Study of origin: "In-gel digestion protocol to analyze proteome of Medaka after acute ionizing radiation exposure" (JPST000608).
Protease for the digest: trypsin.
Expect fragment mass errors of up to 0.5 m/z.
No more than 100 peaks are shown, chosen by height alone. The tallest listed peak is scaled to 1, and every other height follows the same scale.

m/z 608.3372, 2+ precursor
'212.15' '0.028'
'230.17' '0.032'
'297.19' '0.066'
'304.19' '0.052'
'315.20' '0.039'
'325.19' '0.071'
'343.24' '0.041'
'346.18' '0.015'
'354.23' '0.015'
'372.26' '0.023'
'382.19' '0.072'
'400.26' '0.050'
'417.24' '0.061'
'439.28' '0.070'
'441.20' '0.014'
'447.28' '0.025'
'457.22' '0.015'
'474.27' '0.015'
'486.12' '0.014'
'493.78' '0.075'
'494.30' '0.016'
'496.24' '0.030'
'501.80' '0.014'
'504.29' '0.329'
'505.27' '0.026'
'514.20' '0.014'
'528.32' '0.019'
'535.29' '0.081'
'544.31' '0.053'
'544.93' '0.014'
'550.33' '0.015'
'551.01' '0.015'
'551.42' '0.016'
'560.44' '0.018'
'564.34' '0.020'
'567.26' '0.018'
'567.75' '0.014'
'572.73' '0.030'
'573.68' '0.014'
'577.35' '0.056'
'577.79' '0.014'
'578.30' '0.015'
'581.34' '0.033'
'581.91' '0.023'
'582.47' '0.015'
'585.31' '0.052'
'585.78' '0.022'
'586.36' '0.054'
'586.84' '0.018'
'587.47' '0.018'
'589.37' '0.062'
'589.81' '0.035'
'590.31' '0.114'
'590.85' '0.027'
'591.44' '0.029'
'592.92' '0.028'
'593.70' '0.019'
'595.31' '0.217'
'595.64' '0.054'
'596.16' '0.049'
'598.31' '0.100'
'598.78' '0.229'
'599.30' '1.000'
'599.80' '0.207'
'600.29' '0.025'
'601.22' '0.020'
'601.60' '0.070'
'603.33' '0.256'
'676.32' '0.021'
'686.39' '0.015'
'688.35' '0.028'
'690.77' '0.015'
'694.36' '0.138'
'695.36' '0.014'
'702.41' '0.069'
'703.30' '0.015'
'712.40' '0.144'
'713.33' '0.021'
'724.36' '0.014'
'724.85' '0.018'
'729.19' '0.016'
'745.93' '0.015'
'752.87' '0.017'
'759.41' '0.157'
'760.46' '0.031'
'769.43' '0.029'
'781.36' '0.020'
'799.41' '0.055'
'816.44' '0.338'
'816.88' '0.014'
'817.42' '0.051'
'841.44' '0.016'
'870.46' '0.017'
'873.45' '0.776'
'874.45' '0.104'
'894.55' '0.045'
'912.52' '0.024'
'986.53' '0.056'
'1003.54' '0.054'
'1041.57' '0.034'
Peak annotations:
304.19  y2 +ER
417.24  y3 +I
504.29  y4 +S
603.33  y5 +V
702.41  y6 +V
759.41  y7 +G
816.44  y8 +G
873.45  y9 +G
986.53  y10 +L
493.78  y10²⁺
544.31  y11²⁺ +T
230.17  b3 +AGT
343.24  b4 +L
712.40  b9
912.52  b11 +SI
1041.57  b12 +E
586.36  y5-NH3
535.29  y11-H2O²⁺
212.15  b3-H2O
325.19  b4-H2O
382.19  b5-H2O
439.28  b6-H2O
496.24  b7-H2O
595.31  b8-H2O
694.36  b9-H2O
894.55  b11-H2O
315.20  a4
372.26  a5
599.30  parent-H2O²⁺
505.27  y4 isotope
695.36  b9-H2O isotope
703.30  y6 isotope
713.33  b9 isotope
760.46  y7 isotope
874.45  y9 isotope
Sequences that fit:
1. AGTLGGGVVSIER (near certain)
PTMs: none | Chemical formula: C51H90N16O18 | Monoisotopic mass: 1214.6619 Da | Mass error: -1.7 ppm | Matched intensity: 67% | Measured neutral mass: 1214.660 Da | Order not fixed by the main ion series: A1-G2